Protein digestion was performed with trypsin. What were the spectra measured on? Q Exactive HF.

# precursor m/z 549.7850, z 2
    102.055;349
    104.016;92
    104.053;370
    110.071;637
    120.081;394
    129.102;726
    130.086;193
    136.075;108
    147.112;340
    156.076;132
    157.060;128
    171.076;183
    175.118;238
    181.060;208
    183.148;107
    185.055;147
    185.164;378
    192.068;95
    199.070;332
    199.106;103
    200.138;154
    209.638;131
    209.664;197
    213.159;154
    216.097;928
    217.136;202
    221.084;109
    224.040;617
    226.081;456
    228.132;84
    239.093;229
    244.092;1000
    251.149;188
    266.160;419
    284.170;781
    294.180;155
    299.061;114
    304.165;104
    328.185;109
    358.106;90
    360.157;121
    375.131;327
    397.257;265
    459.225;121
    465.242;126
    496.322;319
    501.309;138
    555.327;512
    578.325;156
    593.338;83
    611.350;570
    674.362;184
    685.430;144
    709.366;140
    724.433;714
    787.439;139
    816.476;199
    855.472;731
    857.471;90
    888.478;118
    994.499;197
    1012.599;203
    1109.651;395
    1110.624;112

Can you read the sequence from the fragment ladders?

Precursor neutral mass is 1097.555 Da (m/z 549.7850, charge state 2+).

From a start of water plus a proton (19.018), the y ions read from the C-terminal end:
y1 147.112: +128.094 = K
y2 284.170: +137.058 = H
y3 397.257: +113.087 = L/I
y4 496.322: +99.065 = V
y5 611.350: +115.028 = D
y6 724.433: +113.083 = L/I
y7 855.472: +131.039 = M
Whole peptide (MH+) minus the last y ion: 243.09 = a gap that fits D + Q, or E + N, or G + W (order open)

b ions in order from the N-terminus, measured from a proton (1.007):
b2 244.092: +243.085 = a gap that fits D + Q, or E + N, or G + W (order open)
b3 375.131: +131.039 = M

So far the sequence reads (243.085 Da)MLDVLHK, with masses in place of the unread parts. Read L as L or I.

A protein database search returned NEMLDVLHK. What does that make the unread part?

243.085 = NE (calculated 243.086)
The whole peptide comes to 1097.554 Da, against 1097.555 measured.

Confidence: 99%
Peak assignments: b2 at 244.092, a2 at 216.097, y2 at 284.170, y7 at 855.472, y1-H2O at 129.102, y6 at 724.433, imm. H at 110.071, y5 at 611.350, b2-H2O at 226.081, y2-H2O at 266.160, internal-VL-CO at 185.164, imm. M at 104.053, imm. E at 102.055, y1 at 147.112, b3 at 375.131, y4 at 496.322, y3 at 397.257, y1-NH3 at 130.086, internal-LH at 251.149, internal-VL at 213.159, internal-DVLH at 465.242, internal-MLD at 360.157, internal-MLDV at 459.225, internal-LDV at 328.185, b3-NH3 at 358.106, y5-H2O at 593.338